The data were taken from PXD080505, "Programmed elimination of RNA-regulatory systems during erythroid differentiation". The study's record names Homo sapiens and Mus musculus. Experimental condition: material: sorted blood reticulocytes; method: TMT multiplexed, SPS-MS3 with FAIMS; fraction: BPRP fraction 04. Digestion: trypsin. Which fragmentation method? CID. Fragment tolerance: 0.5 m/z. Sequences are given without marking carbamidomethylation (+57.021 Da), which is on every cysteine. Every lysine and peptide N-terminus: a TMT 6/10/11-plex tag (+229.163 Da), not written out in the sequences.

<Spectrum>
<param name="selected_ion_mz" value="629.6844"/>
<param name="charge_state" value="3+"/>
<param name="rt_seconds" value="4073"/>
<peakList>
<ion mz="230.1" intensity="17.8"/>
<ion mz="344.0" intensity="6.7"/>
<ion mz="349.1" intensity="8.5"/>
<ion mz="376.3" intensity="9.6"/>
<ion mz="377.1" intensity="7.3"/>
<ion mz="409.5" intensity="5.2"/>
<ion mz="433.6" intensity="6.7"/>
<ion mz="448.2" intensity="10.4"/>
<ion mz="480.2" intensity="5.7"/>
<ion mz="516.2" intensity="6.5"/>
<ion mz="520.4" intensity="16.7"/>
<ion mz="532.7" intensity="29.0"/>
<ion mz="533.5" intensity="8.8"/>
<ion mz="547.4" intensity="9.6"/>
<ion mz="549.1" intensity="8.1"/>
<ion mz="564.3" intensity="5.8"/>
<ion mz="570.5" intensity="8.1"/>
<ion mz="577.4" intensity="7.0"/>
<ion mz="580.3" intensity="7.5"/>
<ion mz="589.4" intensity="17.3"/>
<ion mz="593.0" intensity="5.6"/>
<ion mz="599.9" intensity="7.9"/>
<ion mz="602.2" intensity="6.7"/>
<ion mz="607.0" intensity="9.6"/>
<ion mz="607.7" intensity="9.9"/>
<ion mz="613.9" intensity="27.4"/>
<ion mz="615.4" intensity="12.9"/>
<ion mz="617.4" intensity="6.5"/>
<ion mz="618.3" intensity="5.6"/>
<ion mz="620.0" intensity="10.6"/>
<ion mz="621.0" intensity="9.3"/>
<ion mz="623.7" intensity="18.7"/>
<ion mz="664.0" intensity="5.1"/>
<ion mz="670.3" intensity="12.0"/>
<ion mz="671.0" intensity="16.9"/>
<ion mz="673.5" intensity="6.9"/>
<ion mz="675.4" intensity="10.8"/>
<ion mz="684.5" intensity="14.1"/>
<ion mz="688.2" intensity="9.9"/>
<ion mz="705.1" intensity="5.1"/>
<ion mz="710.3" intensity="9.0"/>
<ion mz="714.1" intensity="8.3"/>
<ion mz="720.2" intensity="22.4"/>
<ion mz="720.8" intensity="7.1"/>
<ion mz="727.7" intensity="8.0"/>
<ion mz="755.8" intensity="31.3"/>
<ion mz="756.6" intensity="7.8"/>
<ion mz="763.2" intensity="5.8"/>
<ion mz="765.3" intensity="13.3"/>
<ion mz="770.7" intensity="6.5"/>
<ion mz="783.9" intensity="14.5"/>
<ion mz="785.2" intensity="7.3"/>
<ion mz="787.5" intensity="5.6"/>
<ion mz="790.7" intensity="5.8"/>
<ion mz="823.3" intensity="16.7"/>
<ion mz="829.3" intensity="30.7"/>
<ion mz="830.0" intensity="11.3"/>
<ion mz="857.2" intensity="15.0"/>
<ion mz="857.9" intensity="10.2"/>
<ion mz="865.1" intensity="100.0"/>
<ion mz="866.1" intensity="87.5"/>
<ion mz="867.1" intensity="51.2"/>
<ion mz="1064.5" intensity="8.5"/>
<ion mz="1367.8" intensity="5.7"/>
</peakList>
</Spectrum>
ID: FAVYLPPQAESGK, carrying a sodium ion in place of a proton (+21.982 Da) at an undetermined site
Probability correct: 0.90
Protein: S-formylglutathione hydrolase (Esd, Q9R0P3)
Residues: 32-44
Species: Mus musculus
Peaks accounted for: 349.1 = a1 | 376.3 = y1 | 448.2 = b2 | 520.4 = y3 | 532.7 = y8(2+) | 547.4 = b3 | 564.3 = b8-H2O(2+) | 580.3 = y9-H2O(2+) | 589.4 = y9(2+) | 599.9 = b9-H2O(2+) | 623.7 = precursor-H2O(3+) | 671.0 = y10(2+) | 675.4 = b10-H2O(2+) | 684.5 = b10(2+) | 710.3 = b4 | 720.2 = y11(2+) | 727.7 = b11(2+) | 755.8 = y12(2+) | 823.3 = b5 | 1064.5 = y8 | 1367.8 = b10